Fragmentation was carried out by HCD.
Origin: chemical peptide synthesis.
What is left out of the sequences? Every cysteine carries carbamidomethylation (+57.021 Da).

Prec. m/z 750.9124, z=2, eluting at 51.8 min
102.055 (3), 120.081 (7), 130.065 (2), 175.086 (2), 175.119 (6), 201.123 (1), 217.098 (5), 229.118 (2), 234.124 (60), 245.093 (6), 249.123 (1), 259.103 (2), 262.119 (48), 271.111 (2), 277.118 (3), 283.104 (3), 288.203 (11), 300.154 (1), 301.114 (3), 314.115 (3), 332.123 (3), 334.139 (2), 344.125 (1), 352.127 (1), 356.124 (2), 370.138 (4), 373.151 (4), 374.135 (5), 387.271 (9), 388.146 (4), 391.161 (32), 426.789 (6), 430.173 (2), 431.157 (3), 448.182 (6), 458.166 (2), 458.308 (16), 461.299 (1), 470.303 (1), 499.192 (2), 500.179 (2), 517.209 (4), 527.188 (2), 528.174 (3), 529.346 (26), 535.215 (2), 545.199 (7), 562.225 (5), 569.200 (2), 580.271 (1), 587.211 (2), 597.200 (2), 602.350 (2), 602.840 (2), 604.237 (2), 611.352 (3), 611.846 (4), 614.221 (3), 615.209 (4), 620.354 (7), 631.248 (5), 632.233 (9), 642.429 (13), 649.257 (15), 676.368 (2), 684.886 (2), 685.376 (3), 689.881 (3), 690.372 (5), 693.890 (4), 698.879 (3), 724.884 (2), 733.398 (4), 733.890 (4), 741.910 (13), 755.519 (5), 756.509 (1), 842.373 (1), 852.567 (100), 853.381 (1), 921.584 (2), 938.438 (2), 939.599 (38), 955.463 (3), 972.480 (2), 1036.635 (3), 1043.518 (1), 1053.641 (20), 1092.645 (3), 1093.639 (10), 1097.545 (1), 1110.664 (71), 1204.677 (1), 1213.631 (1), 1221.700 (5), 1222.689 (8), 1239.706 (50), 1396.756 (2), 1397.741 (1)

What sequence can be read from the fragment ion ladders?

The neutral mass calculated from the precursor m/z 750.9124 and charge 2+ is 1499.810 Da.

Reading from the C-terminal end, the y series starts at water plus a proton (19.018):
y1 175.119: +156.101 = R
y2 288.203: +113.084 = L/I
y3 387.271: +99.068 = V
y4 458.308: +71.037 = A
y5 529.346: +71.038 = A
y6 642.429: +113.083 = L/I
y7 755.519: +113.090 = L/I
y8 852.567: +97.048 = P
y9 939.599: +87.032 = S
y10 1053.641: +114.042 = N
y11 1110.664: +57.023 = G
y12 1239.706: +129.042 = E
Subtract the last y ion from the whole peptide (MH+): 261.11 = a mass that would fit F + N

b-ion series, N-terminus onward, starting at 1.007 (a proton):
b2 262.119: +261.112 = a mass that would fit F + N
b3 391.161: +129.042 = E
b4 448.182: +57.021 = G
b5 562.225: +114.043 = N
b6 649.257: +87.032 = S
b ion 972.480: +323.223 = a gap (residues unknown)
b ion 1043.518: +71.038 = A
b ion 1213.631: +170.113 = a mass that would fit A + V, or G + L/I
The last b ion falls 269.18 short of MH+ minus water, which corresponds to a mass that would fit L/I + R

From these steps alone: {261.112}EGNSPLLAAVLR. Any L could be I.

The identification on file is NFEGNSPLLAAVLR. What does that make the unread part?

261.112 Da is NF, whose residues add up to 261.111.
Its calculated mass is 1499.810 Da, and the precursor gives 1499.810.

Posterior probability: 0.99
Annotation: 102.055 imm(E); 120.081 imm(F); 175.119 y1; 234.124 a2; 245.093 b2-NH3; 249.123 internal-FE-CO; 259.103 internal-GNS; 262.119 b2; 277.118 internal-FE; 283.104 internal-EGN-H2O; 288.203 y2; 301.114 internal-EGN; 334.139 internal-FEG; 373.151 b3-H2O; 374.135 b3-NH3; 387.271 y3; 388.146 internal-EGNS; 391.161 b3; 426.789 y8²⁺; 430.173 b4-H2O; 431.157 b4-NH3; 448.182 b4; 458.308 y4; 461.299 y9-H2O²⁺; 470.303 y9²⁺; 529.346 y5; 545.199 b5-NH3; 562.225 b5; 611.352 y12-H2O²⁺; 611.846 y12-NH3²⁺; 620.354 y12²⁺; 631.248 b6-H2O; 632.233 b6-NH3; 642.429 y6; 649.257 b6; 684.886 y13-H2O²⁺; 685.376 y13-NH3²⁺; 693.890 y13²⁺; 741.910 p-H2O²⁺; 755.519 y7; 842.373 b8-NH3; 852.567 y8; 921.584 y9-H2O; 939.599 y9; 972.480 b9; 1043.518 b10; 1053.641 y10; 1092.645 y11-H2O; 1093.639 y11-NH3; 1110.664 y11; 1213.631 b12; 1221.700 y12-H2O; 1222.689 y12-NH3; 1239.706 y12